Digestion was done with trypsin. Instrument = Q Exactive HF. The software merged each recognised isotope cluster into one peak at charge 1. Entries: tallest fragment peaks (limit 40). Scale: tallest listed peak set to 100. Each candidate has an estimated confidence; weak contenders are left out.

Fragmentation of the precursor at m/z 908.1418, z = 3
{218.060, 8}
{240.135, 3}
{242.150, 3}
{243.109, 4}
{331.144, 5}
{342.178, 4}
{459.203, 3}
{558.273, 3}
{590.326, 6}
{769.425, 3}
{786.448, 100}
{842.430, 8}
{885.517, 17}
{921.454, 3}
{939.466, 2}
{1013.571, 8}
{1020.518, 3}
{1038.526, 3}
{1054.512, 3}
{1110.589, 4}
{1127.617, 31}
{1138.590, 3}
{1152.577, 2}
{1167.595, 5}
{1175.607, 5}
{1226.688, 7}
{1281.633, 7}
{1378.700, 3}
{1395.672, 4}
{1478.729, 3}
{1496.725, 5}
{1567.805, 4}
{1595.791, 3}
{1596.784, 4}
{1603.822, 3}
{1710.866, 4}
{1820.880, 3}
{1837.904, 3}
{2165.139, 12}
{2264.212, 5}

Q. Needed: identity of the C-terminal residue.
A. Arginine, i.e. R.

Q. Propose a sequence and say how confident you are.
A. GC[Carbamidomethyl]LQVGARPDINNTVNQVPVTQVSR [0.99]

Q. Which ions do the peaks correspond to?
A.
- 786.448: y(7)
- 1127.617: y(10)
- 885.517: y(8)
- 2165.139: y(20)
- 1013.571: y(9)
- 218.060: b(2)
- 842.430: b(8)
- 1226.688: y(11)
- 1281.633: b(12)
- 590.326: y(5)
- 2264.212: y(21)
- 1167.595: b(11)
- 1496.725: b(14)
- 331.144: b(3)
- 1596.784: b(15) 13C
- 243.109: int NQ
- 342.178: int INN
- 1567.805: a(15)
- 1110.589: y(10)-NH3
- 1395.672: b(13)
- 1054.512: b(10)
- 769.425: y(7)-NH3
- 558.273: b(5)
- 459.203: b(4)
- 1478.729: b(14)-H2O
- 1595.791: b(15)
- 242.150: int LQ
- 1837.904: b(17)
- 1820.880: b(17)-NH3

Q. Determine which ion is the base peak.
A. The peak at m/z 786.448 is assigned to y(7), which represents the last 7 residues (PVTQVSR), charge 1+.

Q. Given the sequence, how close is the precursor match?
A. The calculated value is m/z 908.1400, and the resulting error is +2.0 ppm.